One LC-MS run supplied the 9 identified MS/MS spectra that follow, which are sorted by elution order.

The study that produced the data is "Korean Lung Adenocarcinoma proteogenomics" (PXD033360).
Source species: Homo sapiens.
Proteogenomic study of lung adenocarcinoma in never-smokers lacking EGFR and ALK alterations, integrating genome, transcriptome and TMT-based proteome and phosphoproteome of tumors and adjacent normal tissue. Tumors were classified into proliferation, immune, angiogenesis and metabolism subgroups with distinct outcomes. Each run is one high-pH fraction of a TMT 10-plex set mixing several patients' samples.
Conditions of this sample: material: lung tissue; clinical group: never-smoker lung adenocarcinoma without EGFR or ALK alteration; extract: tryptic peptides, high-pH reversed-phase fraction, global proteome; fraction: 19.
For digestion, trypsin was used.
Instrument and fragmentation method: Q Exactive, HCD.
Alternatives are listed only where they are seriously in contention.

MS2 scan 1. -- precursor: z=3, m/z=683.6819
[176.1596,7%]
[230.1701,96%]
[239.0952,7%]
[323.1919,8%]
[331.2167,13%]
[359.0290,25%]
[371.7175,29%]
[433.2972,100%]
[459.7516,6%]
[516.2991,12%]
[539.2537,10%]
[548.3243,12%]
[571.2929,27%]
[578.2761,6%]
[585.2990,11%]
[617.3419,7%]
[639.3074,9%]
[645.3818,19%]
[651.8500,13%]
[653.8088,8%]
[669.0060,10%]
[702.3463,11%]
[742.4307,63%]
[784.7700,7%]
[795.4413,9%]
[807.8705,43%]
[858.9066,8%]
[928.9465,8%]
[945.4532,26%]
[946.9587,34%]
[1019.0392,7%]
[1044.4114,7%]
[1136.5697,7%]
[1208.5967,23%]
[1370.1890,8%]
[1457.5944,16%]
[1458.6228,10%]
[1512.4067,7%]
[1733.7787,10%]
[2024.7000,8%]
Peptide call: [+229.1629]-TGQEC[+57.0215]RDTQPPDGK[+229.1629] selected as M+2
Assignment confidence: 90%
Could also be: none found
Cleavages seen: 6 of 13; Source protein: Pleckstrin homology domain-containing family B member 2 (PLEKHB2, Q96CS7); Measured neutral mass: 2048.024 Da (M+2 peak)
Identified fragments:
| m/z | ion |
|---|---|
| 433.30 | y2 |
| 548.32 | y3 |
| 645.38 | y4 |
| 323.19 | y4^2 |
| 742.43 | y5 |
| 371.72 | y5^2 |
| 858.91 | y13^2 |
| 331.22 | b1 |
| 516.30 | b3 |
| 807.87 | b12^2 |
| 230.17 | whole tag |

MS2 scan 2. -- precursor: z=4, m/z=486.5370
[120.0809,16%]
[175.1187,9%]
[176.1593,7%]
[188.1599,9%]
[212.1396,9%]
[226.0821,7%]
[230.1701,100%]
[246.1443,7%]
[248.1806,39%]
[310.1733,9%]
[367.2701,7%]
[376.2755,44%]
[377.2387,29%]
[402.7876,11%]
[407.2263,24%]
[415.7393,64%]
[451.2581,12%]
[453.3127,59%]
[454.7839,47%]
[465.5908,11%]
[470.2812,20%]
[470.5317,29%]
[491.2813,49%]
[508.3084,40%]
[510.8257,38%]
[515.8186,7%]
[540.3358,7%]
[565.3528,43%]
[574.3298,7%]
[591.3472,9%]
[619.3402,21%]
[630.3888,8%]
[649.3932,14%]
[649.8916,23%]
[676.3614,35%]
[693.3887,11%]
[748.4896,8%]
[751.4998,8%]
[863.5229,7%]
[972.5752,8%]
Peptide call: [+229.1629]-FNQGM[+15.9949]VDTAK[+229.1629]K[+229.1629] selected as M+1
Assignment confidence: 90%
Could also be: none found
Cleavages seen: 9 of 10; Source protein: Protein disulfide isomerase CRELD2 (CRELD2, Q6UXH1); Measured neutral mass: 1942.119 Da (M+1 peak)
Identified fragments:
| m/z | ion |
|---|---|
| 376.28 | y1 |
| 367.27 | y2^2 |
| 402.79 | y3^2 |
| 453.31 | y4^2 |
| 510.83 | y5^2 |
| 377.24 | b1 |
| 491.28 | b2 |
| 619.34 | b3 |
| 676.36 | b4 |
| 591.35 | a3 |
| 470.28 | prec-64^4 |
| 120.08 | immonium F |
| 230.17 | whole tag |
| 470.53 | prec-64^4 isotope |

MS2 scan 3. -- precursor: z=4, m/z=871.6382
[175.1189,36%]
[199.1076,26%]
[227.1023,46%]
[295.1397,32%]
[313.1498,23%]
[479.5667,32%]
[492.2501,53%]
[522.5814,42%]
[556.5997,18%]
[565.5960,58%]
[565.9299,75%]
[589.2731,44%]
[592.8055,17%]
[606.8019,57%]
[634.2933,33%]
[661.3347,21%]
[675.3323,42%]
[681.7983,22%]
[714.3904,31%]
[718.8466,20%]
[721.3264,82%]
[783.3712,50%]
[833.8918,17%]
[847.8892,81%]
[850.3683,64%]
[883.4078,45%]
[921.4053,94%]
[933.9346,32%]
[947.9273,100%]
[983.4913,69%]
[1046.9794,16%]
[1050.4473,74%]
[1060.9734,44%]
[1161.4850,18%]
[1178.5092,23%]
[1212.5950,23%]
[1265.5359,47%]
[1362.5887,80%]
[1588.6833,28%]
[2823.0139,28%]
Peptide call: [+229.1629]-RC[+57.0215]PAPGDTQHSEEAEPEPSQEAESGSWER selected as M+1
Assignment confidence: 99%
Could also be: none found
Cleavages seen: 18 of 28; Source protein: Mucin-5AC (MUC5AC, P98088); Measured neutral mass: 3482.524 Da (M+1 peak)
Identified fragments:
| m/z | ion |
|---|---|
| 175.12 | y1 |
| 634.29 | y5 |
| 721.33 | y6 |
| 850.37 | y7 |
| 921.41 | y8 |
| 1050.45 | y9 |
| 1178.51 | y10 |
| 1265.54 | y11 |
| 1362.59 | y12 |
| 681.80 | y12^2 |
| 1588.68 | y14 |
| 714.39 | b4 |
| 983.49 | b7 |
| 492.25 | b7^2 |
| 1212.60 | b9 |
| 606.80 | b9^2 |
| 675.33 | b10^2 |
| 718.85 | b11^2 |
| 479.57 | b11^3 |
| 783.37 | b12^2 |
| 522.58 | b12^3 |
| 847.89 | b13^2 |
| 565.60 | b13^3 |
| 883.41 | b14^2 |
| 589.27 | b14^3 |
| 947.93 | b15^2 |
| 1060.97 | b17^2 |
| 1161.49 | y10-17 |
| 199.11 | int EP-28 |
| 227.10 | int EP |
| 295.14 | int PSQ-18 |
| 313.15 | int PSQ |
| 565.93 | b13^3 isotope |

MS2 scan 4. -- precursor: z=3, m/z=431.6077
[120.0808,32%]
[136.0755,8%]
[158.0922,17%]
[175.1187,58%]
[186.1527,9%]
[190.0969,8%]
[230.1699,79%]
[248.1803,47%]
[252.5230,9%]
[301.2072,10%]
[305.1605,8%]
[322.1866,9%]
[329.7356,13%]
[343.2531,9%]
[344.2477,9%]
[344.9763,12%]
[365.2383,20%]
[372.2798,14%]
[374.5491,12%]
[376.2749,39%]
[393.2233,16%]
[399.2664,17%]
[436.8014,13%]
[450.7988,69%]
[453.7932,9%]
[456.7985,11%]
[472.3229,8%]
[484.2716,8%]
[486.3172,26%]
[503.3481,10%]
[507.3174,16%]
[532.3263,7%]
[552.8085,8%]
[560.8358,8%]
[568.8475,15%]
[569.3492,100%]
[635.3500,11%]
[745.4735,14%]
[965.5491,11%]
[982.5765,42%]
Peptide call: [+229.1629]-AK[+229.1629]LAQ[+0.9840]FR
Assignment confidence: 85%
Could also be: [+229.1629]-AK[+229.1629]LQ[+0.9840]AFR, 10%
The order of two neighbouring residues is in doubt.
Precursor error: -0.4 ppm; Cleavages seen: 4 of 6; Source protein: A-kinase anchor protein 9 (AKAP9, Q99996); Measured neutral mass: 1291.801 Da
Identified fragments, taking the likeliest candidate:
| m/z | ion |
|---|---|
| 175.12 | y1 |
| 322.19 | y2 |
| 635.35 | y5 |
| 301.21 | b1 |
| 329.74 | b2^2 |
| 486.32 | b5^2 |
| 158.09 | y1-17 |
| 305.16 | y2-17 |
| 120.08 | immonium F |
| 230.17 | whole tag |

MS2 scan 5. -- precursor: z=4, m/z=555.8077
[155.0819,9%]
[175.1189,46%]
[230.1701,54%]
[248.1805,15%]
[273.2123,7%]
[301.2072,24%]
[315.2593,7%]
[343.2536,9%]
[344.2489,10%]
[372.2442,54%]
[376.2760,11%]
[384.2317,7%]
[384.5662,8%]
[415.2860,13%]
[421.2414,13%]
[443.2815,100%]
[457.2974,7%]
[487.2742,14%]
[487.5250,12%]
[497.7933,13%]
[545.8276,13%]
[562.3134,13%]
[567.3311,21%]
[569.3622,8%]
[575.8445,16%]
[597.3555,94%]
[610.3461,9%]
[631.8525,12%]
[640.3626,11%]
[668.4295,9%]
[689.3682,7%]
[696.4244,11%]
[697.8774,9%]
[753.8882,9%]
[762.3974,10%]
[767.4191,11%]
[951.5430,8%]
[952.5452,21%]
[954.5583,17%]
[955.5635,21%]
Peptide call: [+229.1629]-AAAPGVEDEPLLRENPRR selected as M+1
Assignment confidence: 99%
Could also be: none found
Cleavages seen: 9 of 17; Source protein: Ribonucleoside-diphosphate reductase subunit M2 (RRM2, P31350); Measured neutral mass: 2219.202 Da (M+1 peak)
Identified fragments:
| m/z | ion |
|---|---|
| 175.12 | y1 |
| 575.84 | y9^2 |
| 384.23 | y9^3 |
| 640.36 | y10^2 |
| 697.88 | y11^2 |
| 762.40 | y12^2 |
| 301.21 | b1 |
| 372.24 | b2 |
| 443.28 | b3 |
| 597.36 | b5 |
| 696.42 | b6 |
| 567.33 | y9-17^2 |
| 631.85 | y10-17^2 |
| 689.37 | y11-17^2 |
| 753.89 | y12-17^2 |
| 273.21 | a1 |
| 344.25 | a2 |
| 415.29 | a3 |
| 569.36 | a5 |
| 668.43 | a6 |
| 155.08 | int PG |
| 230.17 | whole tag |
| 384.57 | y9^3 isotope |

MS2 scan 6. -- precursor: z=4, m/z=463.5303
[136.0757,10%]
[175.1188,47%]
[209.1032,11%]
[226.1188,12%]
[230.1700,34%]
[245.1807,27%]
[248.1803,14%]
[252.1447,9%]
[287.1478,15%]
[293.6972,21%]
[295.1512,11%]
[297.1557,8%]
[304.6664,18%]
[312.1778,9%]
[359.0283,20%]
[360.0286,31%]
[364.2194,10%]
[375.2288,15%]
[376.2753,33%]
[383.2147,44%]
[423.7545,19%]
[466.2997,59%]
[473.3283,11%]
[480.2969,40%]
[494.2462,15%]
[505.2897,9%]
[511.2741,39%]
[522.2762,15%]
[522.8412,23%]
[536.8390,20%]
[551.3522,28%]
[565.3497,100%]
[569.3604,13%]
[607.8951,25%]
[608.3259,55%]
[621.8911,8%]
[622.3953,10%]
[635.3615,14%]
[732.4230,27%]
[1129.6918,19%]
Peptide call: [+229.1629]-VTRYPILGIPQAHR selected as M+1
Assignment confidence: 99%
Could also be: none found
Cleavages seen: 11 of 13; Source protein: Mitotic interactor and substrate of PLK1 (MISP, Q8IVT2); Measured neutral mass: 1850.092 Da (M+1 peak)
Identified fragments:
| m/z | ion |
|---|---|
| 175.12 | y1 |
| 312.18 | y2 |
| 383.21 | y3 |
| 511.27 | y4 |
| 608.33 | y5 |
| 304.67 | y5^2 |
| 293.70 | b3^2 |
| 375.23 | b4^2 |
| 423.75 | b5^2 |
| 480.30 | b6^2 |
| 536.84 | b7^2 |
| 1129.69 | b8 |
| 565.35 | b8^2 |
| 621.89 | b9^2 |
| 295.15 | y2-17 |
| 494.25 | y4-17 |
| 569.36 | b3-17 |
| 732.42 | b4-17 |
| 209.10 | int AH |
| 226.12 | int PQ |
| 297.16 | int PQA |
| 136.08 | immonium Y |
| 230.17 | whole tag |
| 622.40 | b9^2 isotope |

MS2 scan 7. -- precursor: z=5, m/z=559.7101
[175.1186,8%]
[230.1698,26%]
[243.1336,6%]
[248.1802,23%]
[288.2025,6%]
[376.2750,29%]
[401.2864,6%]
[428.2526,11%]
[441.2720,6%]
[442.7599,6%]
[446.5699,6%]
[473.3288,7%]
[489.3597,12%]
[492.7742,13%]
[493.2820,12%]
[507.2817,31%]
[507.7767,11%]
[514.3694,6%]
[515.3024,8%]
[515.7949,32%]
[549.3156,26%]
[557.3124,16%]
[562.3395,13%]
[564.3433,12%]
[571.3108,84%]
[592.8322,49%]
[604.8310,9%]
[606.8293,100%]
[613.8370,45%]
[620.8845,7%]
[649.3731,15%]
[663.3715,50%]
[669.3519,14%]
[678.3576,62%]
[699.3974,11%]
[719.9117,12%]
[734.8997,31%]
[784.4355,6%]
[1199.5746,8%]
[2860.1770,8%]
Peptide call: [+229.1629]-EQLRQEQALLEEIERHGEK[+229.1629] selected as M+1
Assignment confidence: 99%
Could also be: none found
Cleavages seen: 13 of 18; Source protein: Plectin (PLEC, Q15149); Measured neutral mass: 2793.514 Da (M+1 peak)
Identified fragments:
| m/z | ion |
|---|---|
| 376.28 | y1 |
| 562.34 | y3 |
| 699.40 | y4 |
| 428.25 | y5^2 |
| 492.77 | y6^2 |
| 549.32 | y7^2 |
| 613.84 | y8^2 |
| 678.36 | y9^2 |
| 734.90 | y10^2 |
| 442.76 | b5^2 |
| 507.28 | b6^2 |
| 571.31 | b7^2 |
| 606.83 | b8^2 |
| 663.37 | b9^2 |
| 719.91 | b10^2 |
| 784.44 | b11^2 |
| 604.83 | y8-18^2 |
| 669.35 | y9-18^2 |
| 243.13 | int LE |
| 230.17 | whole tag |

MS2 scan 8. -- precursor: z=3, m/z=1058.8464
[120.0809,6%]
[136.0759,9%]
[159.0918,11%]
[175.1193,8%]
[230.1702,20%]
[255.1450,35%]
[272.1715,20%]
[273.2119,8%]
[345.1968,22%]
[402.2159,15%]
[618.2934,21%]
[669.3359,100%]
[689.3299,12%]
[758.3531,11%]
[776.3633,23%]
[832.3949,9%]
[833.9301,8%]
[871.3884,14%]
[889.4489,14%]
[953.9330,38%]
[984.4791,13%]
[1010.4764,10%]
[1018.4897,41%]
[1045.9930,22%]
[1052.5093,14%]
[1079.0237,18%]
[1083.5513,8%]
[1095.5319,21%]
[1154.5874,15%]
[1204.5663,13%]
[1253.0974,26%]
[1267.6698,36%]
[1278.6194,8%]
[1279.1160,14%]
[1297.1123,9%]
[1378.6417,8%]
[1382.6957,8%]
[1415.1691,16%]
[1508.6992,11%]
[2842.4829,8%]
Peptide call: [+229.1629]-DGSEASLEWSSERQDIAVISDSYFPR selected as M+1
Assignment confidence: 99%
Could also be: none found
Cleavages seen: 20 of 25; Source protein: Laminin subunit gamma-1 (LAMC1, P11047); Measured neutral mass: 3173.517 Da (M+1 peak)
Identified fragments:
| m/z | ion |
|---|---|
| 175.12 | y1 |
| 272.17 | y2 |
| 669.34 | y5 |
| 871.39 | y7 |
| 984.48 | y8 |
| 1083.55 | y9 |
| 1154.59 | y10 |
| 1267.67 | y11 |
| 1382.70 | y12 |
| 833.93 | y14^2 |
| 1278.62 | y22^2 |
| 1415.17 | y25^2 |
| 345.20 | b1 |
| 402.22 | b2 |
| 618.29 | b4 |
| 689.33 | b5 |
| 776.36 | b6 |
| 889.45 | b7 |
| 1018.49 | b8 |
| 1204.57 | b9 |
| 1378.64 | b11 |
| 832.39 | b13^2 |
| 953.93 | b15^2 |
| 1010.48 | b16^2 |
| 1045.99 | b17^2 |
| 1095.53 | b18^2 |
| 1253.10 | b21^2 |
| 255.15 | y2-17 |
| 758.35 | b6-18 |
| 1052.51 | prec-18^3 |
| 120.08 | immonium F |
| 136.08 | immonium Y |
| 159.09 | immonium W |
| 230.17 | whole tag |
| 1279.12 | y22^2 isotope |

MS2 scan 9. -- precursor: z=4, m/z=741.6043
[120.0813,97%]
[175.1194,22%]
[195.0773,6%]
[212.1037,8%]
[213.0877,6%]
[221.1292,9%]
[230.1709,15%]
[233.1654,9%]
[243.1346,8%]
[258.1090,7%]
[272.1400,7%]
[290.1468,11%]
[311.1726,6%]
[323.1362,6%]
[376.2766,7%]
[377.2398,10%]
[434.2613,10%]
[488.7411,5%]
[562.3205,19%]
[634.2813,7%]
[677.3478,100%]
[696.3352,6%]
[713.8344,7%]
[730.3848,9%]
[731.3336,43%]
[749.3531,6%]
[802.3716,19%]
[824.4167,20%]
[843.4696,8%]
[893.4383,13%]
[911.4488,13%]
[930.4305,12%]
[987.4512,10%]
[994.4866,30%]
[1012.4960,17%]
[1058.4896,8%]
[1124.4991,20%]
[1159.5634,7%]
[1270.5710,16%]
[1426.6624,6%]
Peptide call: [+229.1629]-FGQDFSTFLEAGVEM[+15.9949]AGQAPSQEDR selected as M+1
Assignment confidence: 90%
Could also be: none found
Cleavages seen: 16 of 24; Source protein: Talin-1 (TLN1, Q9Y490); Measured neutral mass: 2962.388 Da (M+1 peak)
Identified fragments:
| m/z | ion |
|---|---|
| 175.12 | y1 |
| 290.15 | y2 |
| 634.28 | y5 |
| 731.33 | y6 |
| 802.37 | y7 |
| 930.43 | y8 |
| 987.45 | y9 |
| 1058.49 | y10 |
| 377.24 | b1 |
| 434.26 | b2 |
| 562.32 | b3 |
| 677.35 | b4 |
| 824.42 | b5 |
| 911.45 | b6 |
| 1012.50 | b7 |
| 1159.56 | b8 |
| 1270.57 | y12-64 |
| 1426.66 | y14-64 |
| 893.44 | b6-18 |
| 994.49 | b7-18 |
| 243.13 | int LE |
| 258.11 | int QE |
| 120.08 | immonium F |
| 230.17 | whole tag |